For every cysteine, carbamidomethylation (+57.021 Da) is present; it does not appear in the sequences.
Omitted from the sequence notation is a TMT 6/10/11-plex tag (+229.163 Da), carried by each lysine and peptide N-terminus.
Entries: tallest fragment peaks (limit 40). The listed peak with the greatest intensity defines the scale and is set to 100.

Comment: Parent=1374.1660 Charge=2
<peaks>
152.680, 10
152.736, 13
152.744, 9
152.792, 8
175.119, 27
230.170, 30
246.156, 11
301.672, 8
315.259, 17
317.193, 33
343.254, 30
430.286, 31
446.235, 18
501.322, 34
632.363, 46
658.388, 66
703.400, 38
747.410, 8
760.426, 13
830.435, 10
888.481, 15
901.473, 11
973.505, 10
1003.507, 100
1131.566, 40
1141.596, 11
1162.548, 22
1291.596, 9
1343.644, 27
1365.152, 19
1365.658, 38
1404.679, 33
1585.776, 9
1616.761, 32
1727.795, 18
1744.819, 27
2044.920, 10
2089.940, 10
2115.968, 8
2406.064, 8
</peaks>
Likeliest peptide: LSAMAGQDQPDLETCAGDLVEAAR (confident)
Theoretical neutral mass: 2746.3105 Da
Error: +2.5 ppm
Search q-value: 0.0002
From protein: Serine/threonine-protein phosphatase (E8L03_09065, A0ABX6NFS0)
Protein positions: 203-226
Matched peaks:
mz,ion
175.119,y1
230.170,intact tag
246.156,y2
315.259,a1
317.193,y3
343.254,b1
430.286,b2
446.235,y4
501.322,b3
632.363,b4
658.388,y6
703.400,b5
760.426,b6
830.435,y8
888.481,b7
901.473,y9
1003.507,b8
1131.566,b9
1162.548,y11
1291.596,y12
1343.644,b11
1365.152,prec-H2O²⁺
1365.658,prec-NH3²⁺
1404.679,y13
1585.776,b13
1616.761,y15
1727.795,y16-NH3
1744.819,y16
2044.920,y19
2089.940,b18
2115.968,y20

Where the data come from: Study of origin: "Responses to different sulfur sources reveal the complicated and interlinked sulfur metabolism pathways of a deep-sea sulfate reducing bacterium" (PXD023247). The sample was obtained from Oceanidesulfovibrio marinus. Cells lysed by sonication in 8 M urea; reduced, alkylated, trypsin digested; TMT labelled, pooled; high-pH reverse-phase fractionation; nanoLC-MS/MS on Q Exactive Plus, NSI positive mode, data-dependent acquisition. The sample: run type: fraction series; strain: CS1; material: cells. The proteins underwent trypsin digestion. Measured on Q Exactive Plus (HCD).